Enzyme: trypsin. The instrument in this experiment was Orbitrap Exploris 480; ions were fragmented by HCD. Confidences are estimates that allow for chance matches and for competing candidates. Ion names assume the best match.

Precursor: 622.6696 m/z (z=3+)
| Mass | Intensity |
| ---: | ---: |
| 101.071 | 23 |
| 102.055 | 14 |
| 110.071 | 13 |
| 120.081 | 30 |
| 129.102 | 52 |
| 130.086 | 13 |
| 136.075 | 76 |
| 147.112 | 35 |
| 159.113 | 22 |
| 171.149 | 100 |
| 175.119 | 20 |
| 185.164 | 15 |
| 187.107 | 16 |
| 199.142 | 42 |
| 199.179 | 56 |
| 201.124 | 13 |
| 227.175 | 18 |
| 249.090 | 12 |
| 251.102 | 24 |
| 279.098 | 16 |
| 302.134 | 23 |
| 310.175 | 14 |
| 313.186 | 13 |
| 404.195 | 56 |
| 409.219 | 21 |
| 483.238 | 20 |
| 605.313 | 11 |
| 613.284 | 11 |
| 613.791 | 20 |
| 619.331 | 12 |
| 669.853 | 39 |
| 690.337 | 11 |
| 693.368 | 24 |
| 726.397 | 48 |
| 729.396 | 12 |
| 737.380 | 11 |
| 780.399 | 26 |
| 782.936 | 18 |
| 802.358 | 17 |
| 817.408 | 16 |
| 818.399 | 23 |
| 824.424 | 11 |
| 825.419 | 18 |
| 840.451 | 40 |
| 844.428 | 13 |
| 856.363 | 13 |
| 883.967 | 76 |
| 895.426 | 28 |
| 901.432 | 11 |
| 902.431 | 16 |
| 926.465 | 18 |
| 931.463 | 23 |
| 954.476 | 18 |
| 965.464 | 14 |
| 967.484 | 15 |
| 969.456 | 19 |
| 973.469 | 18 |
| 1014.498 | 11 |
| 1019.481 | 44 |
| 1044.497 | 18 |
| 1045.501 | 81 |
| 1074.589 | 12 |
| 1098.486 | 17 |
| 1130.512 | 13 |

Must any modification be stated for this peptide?
No, nothing to report.

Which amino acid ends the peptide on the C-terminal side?
K = lysine.

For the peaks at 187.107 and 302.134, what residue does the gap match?
The interval measures 115.027 and matches aspartate (D), residue mass 115.027.

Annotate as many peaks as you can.
147.112 = y1, 1074.589 = y9, 619.331 = y10 2+, 669.853 = y11 2+, 726.397 = y12 2+, 782.936 = y13 2+, 840.451 = y14 2+, 883.967 = y15 2+, 187.107 = b2, 302.134 = b3, 129.102 = y1-H2O, 130.086 = y1-NH3, 159.113 = a2, 102.055 = imm E, 136.075 = imm Y

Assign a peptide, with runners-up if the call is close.
1. VSDIITYSKEEANRLK: 0.99

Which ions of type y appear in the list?
y1, y9, y10, y11, y12, y13, y14 and y15.